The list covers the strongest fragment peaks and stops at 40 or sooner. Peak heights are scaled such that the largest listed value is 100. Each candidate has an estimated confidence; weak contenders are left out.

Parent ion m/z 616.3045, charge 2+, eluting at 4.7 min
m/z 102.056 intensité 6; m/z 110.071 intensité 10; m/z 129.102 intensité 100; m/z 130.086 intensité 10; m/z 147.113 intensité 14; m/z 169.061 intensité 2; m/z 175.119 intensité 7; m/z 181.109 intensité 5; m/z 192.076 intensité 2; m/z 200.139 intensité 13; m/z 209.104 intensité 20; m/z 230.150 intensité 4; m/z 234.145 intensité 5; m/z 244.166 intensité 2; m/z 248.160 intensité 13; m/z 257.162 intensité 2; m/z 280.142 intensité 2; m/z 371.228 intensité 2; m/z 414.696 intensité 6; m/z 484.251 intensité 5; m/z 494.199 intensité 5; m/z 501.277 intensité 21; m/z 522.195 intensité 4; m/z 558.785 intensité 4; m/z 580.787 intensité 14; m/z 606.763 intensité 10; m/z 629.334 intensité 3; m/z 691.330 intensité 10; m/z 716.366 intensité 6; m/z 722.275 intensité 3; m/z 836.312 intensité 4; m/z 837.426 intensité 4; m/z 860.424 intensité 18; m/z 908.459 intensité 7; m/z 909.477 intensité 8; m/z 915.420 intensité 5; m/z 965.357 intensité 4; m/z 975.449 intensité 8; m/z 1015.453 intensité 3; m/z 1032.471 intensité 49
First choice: AKGN[+0.9840]GSSQPGTAR - firm, 99%
Modifications: deamidation on N4
Elemental formula: C48H82N18O20
Monoisotopic mass: 1230.5953 Da
Precursor error: -0.7 ppm
Share of listed intensity explained: 37%
Order not fixed by the main ion series: G5-S6, G10-A12
Peaks accounted for:
m/z 102.056 intensité 6 n/a; m/z 110.071 intensité 10 n/a; m/z 129.102 intensité 100 n/a; m/z 130.086 intensité 10 n/a; m/z 147.113 intensité 14 n/a; m/z 169.061 intensité 2 n/a; m/z 175.119 intensité 7 y1; m/z 181.109 intensité 5 n/a; m/z 192.076 intensité 2 n/a; m/z 200.139 intensité 13 b2; m/z 209.104 intensité 20 n/a; m/z 230.150 intensité 4 n/a; m/z 234.145 intensité 5 n/a; m/z 244.166 intensité 2 n/a; m/z 248.160 intensité 13 n/a; m/z 257.162 intensité 2 b3; m/z 280.142 intensité 2 n/a; m/z 371.228 intensité 2 n/a; m/z 414.696 intensité 6 b9^2+; m/z 484.251 intensité 5 y5-NH3; m/z 494.199 intensité 5 n/a; m/z 501.277 intensité 21 y5; m/z 522.195 intensité 4 n/a; m/z 558.785 intensité 4 n/a; m/z 580.787 intensité 14 y12^2+; m/z 606.763 intensité 10 n/a; m/z 629.334 intensité 3 y6; m/z 691.330 intensité 10 n/a; m/z 716.366 intensité 6 y7; m/z 722.275 intensité 3 n/a; m/z 836.312 intensité 4 n/a; m/z 837.426 intensité 4 n/a; m/z 860.424 intensité 18 y9; m/z 908.459 intensité 7 n/a; m/z 909.477 intensité 8 n/a; m/z 915.420 intensité 5 n/a; m/z 965.357 intensité 4 n/a; m/z 975.449 intensité 8 y10; m/z 1015.453 intensité 3 y11-NH3; m/z 1032.471 intensité 49 y11

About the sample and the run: organism=Homo sapiens. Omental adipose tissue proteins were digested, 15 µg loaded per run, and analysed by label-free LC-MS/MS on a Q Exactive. The sample: material: omental adipose tissue; method: label-free, Q Exactive. Proteins were proteolysed with trypsin. MS2 fragmentation method: HCD.